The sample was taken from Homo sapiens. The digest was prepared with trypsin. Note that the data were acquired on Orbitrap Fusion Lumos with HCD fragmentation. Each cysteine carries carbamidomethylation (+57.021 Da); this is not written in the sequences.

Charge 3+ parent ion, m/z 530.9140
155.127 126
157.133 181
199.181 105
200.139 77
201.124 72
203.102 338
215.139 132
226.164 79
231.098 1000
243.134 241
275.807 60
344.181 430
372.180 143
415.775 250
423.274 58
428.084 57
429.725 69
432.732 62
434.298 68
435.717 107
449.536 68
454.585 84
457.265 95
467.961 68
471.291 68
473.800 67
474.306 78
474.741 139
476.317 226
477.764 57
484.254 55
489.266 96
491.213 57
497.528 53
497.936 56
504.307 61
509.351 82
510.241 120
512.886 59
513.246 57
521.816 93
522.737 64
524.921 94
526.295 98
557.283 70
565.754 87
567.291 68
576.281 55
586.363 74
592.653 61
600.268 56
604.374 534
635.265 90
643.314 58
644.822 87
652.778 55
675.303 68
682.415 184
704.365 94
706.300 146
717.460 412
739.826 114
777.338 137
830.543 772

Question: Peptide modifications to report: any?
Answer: Yes; a diglycine remnant of ubiquitin on K6.

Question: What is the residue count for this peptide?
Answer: It contains 13 residues.

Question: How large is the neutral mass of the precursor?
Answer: That works out to 1589.720 Da: (m/z − 1.00728) × 3.

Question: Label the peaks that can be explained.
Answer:
344.181,a3
243.134,b2
706.300,y6
372.180,b3
777.338,y7
215.139,a2
510.241,y8²⁺
635.265,y5
565.754,y9-H2O²⁺

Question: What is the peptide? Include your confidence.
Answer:
1) LEEAEK(gg)AADESER, very high

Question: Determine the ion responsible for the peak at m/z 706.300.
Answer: At m/z 706.300: y6, corresponding to the last 6 residues (ADESER), charge 1+.

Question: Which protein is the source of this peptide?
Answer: Tropomyosin beta chain (TPM2, P07951), residues 113 to 125 (not unique: other genes encoding it, 3).

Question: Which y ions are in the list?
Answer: y5, y6, y7 and y8.

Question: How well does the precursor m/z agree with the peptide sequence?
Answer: The calculated m/z is 530.9129, so the error is +2.0 ppm.